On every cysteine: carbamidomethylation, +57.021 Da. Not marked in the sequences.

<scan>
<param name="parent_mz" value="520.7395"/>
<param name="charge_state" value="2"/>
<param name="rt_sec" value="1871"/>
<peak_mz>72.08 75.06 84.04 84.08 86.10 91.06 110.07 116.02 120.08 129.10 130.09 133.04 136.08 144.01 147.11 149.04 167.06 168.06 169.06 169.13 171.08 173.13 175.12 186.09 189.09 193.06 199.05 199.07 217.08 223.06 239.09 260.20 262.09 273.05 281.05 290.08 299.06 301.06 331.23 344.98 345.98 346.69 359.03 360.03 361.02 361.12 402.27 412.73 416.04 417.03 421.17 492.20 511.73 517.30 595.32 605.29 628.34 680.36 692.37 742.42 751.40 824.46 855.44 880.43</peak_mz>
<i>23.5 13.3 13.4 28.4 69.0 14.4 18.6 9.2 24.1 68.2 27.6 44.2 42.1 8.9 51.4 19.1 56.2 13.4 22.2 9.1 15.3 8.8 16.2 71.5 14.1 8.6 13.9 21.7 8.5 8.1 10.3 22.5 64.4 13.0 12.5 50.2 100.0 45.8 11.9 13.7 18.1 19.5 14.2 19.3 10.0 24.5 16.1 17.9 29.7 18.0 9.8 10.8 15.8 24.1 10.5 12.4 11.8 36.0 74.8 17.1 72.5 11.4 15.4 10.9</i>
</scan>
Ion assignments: 84.04 Imm-E-18; 84.08 Imm-K-17; 86.10 Imm-L/I; 129.10 y1-18; 130.09 y1-17; 133.04 a1; 136.08 Imm-Y; 147.11 y1; 260.20 y2; 262.09 a2; 290.08 b2; 331.23 y3; 361.12 b3; 402.27 y4; 421.17 int. AYDA; 511.73 precursor-18^2+; 517.30 y5; 680.36 y6; 751.40 y7; 880.43 y8
Sequences that fit:
* CEAYDAALK 0.99
PTMs: only the fixed ones | Formula: C44H69N11O16S | Mass error: +0.0 ppm | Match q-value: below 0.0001 | Protein match: peptidylprolyl isomerase (100679156, A0A7M7H695) | Measured neutral mass: 1039.464 Da

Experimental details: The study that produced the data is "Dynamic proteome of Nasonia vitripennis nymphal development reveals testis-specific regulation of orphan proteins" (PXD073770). The biological material was derived from Nasonia vitripennis. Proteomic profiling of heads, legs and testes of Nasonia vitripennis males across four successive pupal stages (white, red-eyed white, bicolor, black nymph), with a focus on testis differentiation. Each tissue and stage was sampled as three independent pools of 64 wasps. Enzymatic digestion was performed using trypsin. MS instrument: Q Exactive HF.